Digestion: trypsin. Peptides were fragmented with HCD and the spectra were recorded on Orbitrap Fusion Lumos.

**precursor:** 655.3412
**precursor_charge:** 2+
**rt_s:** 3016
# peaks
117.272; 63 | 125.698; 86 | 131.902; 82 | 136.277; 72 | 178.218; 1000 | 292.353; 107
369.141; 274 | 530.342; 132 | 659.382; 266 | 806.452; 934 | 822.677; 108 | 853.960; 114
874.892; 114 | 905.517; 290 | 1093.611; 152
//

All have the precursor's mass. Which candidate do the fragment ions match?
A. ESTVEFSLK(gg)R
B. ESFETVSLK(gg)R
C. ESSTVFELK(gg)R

Select C (ESSTVFELK(gg)R). Matched b and y ions by option: 2 for A, 2 for B and 5 for C.

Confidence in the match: 99%
Explained peaks:
530.342  y3
659.382  y4
806.452  y5
905.517  y6
1093.611  y8